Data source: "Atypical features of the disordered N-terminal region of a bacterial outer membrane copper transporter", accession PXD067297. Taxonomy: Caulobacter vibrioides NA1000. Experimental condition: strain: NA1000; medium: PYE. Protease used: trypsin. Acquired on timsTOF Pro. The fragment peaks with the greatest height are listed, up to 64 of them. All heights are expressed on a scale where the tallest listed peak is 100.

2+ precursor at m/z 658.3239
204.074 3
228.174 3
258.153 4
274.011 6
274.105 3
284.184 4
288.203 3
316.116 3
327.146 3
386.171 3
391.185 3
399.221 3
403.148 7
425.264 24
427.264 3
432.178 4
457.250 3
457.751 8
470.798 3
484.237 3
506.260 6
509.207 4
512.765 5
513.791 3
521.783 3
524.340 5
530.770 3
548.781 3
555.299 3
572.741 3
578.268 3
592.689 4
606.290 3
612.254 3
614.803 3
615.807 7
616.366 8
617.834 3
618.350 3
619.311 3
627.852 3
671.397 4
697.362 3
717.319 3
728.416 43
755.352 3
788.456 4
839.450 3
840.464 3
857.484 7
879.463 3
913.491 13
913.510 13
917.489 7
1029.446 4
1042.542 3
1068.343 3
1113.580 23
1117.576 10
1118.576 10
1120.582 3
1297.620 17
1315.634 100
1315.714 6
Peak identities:
mz,ion
274.11,b3
288.20,y2
316.12,int(DAE)
403.15,b4
425.26,y3
457.25,y8++
512.77,y9-H2O++
521.78,y9++
524.34,y4
548.78,y10-NH3++
606.29,y11-NH3++
614.80,y11++
671.40,y5
728.42,y6
839.45,y7-NH3
913.49,y8
1042.54,y9
1113.58,y10
1315.63,parent
Proposed peptide: SDAEGQGFVHLR
Reliability: 99%
Modified residues: none; Formula: C56H86N18O19; Theoretical neutral mass: 1314.6317 Da; Error: +1.2 ppm; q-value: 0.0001; Protein match: DNA polymerase III subunit alpha (dnaE1, B8GWS6); Location: 2-13; Species: Caulobacter vibrioides; Neutral mass: 1314.633 Da; Residues the ladder does not order: G5-Q6, L11-R12
Likely interfering peptide: VVAEETAGAIVEK, 2+, precursor 658.36. Ions: b4 399.22, y6 616.37, y8 788.46, y9 917.49, y11 1117.58